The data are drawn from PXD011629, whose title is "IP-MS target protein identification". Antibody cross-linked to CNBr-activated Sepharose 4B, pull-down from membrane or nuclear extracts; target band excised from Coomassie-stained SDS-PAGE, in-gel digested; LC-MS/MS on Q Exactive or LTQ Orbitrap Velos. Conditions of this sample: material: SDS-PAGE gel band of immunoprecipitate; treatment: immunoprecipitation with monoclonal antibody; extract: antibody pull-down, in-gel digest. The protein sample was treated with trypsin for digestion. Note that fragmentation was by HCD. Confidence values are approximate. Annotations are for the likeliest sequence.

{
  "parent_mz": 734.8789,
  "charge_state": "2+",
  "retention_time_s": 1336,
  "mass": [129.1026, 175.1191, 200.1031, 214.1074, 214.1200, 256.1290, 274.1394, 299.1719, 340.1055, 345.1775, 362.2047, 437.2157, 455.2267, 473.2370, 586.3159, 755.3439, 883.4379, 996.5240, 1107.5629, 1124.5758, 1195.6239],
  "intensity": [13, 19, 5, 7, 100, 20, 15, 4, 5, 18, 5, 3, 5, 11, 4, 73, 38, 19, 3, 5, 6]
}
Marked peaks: 175.1191 y1 +R; 755.3439 y7; 883.4379 y8 +K; 996.5240 y9 +I; 1124.5758 y10 +Q; 1195.6239 y11 +A; 274.1394 b3 +SSV; 345.1775 b4 +A; 473.2370 b5 +Q; 586.3159 b6 +I; 1107.5629 y10-NH3; 256.1290 b3-H2O; 455.2267 b5-H2O; 200.1031 internal AQ; 299.1719 internal VAQ
ID: SSVAQIKPSSGHDR - very likely
Mods: none
Calculated monoisotopic mass: 1467.7430 Da
Mass error: +0.2 ppm
Cleavages seen: 6 of 13
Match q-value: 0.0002
Protein: Pre-mRNA-splicing factor CWC22 homolog (CWC22, Q9HCG8)
Protein positions: 3-16
Species: Homo sapiens
Observed mass: 1467.743 Da